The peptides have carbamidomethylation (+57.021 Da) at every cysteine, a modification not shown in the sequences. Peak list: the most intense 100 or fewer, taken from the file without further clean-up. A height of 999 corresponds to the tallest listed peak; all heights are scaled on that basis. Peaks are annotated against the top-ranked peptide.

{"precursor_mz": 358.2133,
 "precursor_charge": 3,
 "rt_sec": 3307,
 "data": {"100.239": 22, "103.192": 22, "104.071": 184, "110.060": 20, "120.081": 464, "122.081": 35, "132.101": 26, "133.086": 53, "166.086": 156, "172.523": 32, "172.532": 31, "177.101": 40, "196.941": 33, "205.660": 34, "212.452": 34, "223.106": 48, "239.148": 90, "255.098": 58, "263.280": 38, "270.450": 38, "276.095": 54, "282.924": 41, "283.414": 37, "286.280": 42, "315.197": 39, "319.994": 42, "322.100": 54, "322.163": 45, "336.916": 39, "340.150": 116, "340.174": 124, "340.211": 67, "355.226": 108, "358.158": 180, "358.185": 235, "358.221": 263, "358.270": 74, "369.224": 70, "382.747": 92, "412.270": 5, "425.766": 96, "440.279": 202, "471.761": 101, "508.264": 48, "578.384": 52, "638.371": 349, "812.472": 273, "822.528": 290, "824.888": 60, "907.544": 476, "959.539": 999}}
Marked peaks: 166.086 = y1 +F, 223.106 = y2 +G, 959.539 = y8, 638.371 = b5, 369.224 = b6 2+ +V, 425.766 = b7 2+ +L, 907.544 = b8 +G, 471.761 = y8-NH3 2+, 120.081 = imm. F
What it could be:
#1 LPRDRVLGF, very high
PTMs: none
Elemental formula: C49H81N15O12
Theoretical neutral mass: 1071.6189 Da
Mass error: -0.8 ppm
Share of listed intensity explained: 45%
Source protein: Vam6/Vps39-like protein (VPS39, Q96JC1)
Species: Homo sapiens
Order not fixed by the main ion series: P2-R5

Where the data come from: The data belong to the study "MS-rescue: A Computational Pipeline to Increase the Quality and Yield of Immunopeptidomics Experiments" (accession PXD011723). The specimen is from Homo sapiens. These peptides were analyzed without prior protease digestion. The instrument used was Orbitrap Fusion Lumos.